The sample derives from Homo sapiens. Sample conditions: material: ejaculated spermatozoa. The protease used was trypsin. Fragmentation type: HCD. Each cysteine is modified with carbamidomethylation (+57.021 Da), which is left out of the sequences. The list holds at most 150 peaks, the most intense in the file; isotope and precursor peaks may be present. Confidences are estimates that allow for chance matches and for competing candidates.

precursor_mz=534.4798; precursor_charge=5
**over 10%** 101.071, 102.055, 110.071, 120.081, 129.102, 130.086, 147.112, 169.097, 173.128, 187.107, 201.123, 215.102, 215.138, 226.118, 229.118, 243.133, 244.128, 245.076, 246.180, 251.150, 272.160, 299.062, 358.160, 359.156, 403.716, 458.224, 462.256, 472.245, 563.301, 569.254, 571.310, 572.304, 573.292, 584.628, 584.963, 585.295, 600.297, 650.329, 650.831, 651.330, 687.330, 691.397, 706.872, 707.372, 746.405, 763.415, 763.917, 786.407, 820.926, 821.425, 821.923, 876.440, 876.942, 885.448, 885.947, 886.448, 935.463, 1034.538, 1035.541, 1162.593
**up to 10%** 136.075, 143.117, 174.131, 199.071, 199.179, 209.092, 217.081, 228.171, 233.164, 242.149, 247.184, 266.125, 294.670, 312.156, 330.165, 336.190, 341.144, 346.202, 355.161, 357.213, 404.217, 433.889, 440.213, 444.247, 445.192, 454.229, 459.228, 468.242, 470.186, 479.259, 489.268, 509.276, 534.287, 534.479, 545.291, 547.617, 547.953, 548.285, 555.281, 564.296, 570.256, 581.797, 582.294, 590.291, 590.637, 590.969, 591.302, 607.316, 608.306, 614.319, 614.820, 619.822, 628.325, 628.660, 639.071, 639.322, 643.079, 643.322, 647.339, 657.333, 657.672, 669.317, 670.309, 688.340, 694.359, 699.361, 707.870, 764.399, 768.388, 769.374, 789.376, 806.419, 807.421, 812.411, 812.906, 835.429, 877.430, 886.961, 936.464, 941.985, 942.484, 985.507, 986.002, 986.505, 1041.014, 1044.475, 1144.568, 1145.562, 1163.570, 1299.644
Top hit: VDKDLQSLEDILHQVEN(+0.98)KTSEVK (0.99)
PTMs: deamidation on N17
Theoretical neutral mass: 2667.3603 Da
Error: +0.9 ppm
Intensity explained: 76%
Cleavages seen: 19 of 22
From protein: Fibrinogen gamma chain (FGG, P02679)
Taxon: Homo sapiens
Neutral mass: 2667.363 Da
Order taken from the database: V1-D2, K3-D4, S20-E21
Peak labels: {"147.112": "y1", "246.180": "y2", "462.256": "y4", "563.301": "y5", "691.397": "y6", "346.202": "y6(2+)", "806.419": "y7", "403.716": "y7(2+)", "935.463": "y8", "468.242": "y8(2+)", "1034.538": "y9", "1162.593": "y10", "581.797": "y10(2+)", "1299.644": "y11", "650.329": "y11(2+)", "433.889": "y11(3+)", "706.872": "y12(2+)", "763.415": "y13(2+)", "509.276": "y13(3+)", "820.926": "y14(2+)", "547.617": "y14(3+)", "885.448": "y15(2+)", "590.637": "y15(3+)", "941.985": "y16(2+)", "628.325": "y16(3+)", "985.507": "y17(2+)", "657.333": "y17(3+)", "215.102": "b2", "458.224": "b4", "571.310": "b5", "699.361": "b6", "786.407": "b7", "129.102": "y1-18", "130.086": "y1-17", "228.171": "y2-18", "357.213": "y3-18", "444.247": "y4-18", "545.291": "y5-18", "1144.568": "y10-18", "1145.562": "y10-17", "573.292": "y10-17(2+)", "812.411": "y14-17(2+)", "876.440": "y15-18(2+)", "876.942": "y15-17(2+)", "1041.014": "y18-17(2+)", "440.213": "b4-18", "768.388": "b7-18", "769.374": "b7-17", "619.822": "b11-18(2+)", "187.107": "a2", "534.479": "precursor(5+)", "173.128": "int SL-28", "199.071": "int SE-18", "201.123": "int SL", "215.138": "int LE-28", "217.081": "int SE", "229.118": "int DL", "242.149": "int LQ", "243.133": "int LE", "244.128": "int DK", "245.076": "int ED", "251.150": "int LH", "266.125": "int HQ", "312.156": "int SLE-18", "330.165": "int SLE", "358.160": "int LED", "359.156": "int DKD", "445.192": "int SLED", "479.259": "int DILH", "101.071": "Imm-Q", "102.055": "Imm-E", "110.071": "Imm-H", "174.131": "int SL-28 isotope", "247.184": "y2 isotope", "404.217": "y7(2+) isotope", "459.228": "b4 isotope", "547.953": "y14(3+) isotope", "548.285": "y14(3+) 2nd isotope", "582.294": "y10(2+) isotope", "590.969": "y15(3+) isotope", "591.302": "y15(3+) 2nd isotope", "628.660": "y16(3+) isotope", "650.831": "y11(2+) isotope", "651.330": "y11(2+) 2nd isotope", "657.672": "y17(3+) isotope", "707.372": "y12(2+) isotope", "707.870": "y12(2+) 2nd isotope", "763.917": "y13(2+) isotope", "807.421": "y7 isotope", "812.906": "y14-17(2+) isotope", "821.425": "y14(2+) isotope", "821.923": "y14(2+) 2nd isotope", "885.947": "y15(2+) isotope", "886.448": "y15(2+) 2nd isotope", "936.464": "y8 isotope", "942.484": "y16(2+) isotope", "986.002": "y17(2+) isotope", "986.505": "y17(2+) 2nd isotope", "1035.541": "y9 isotope"}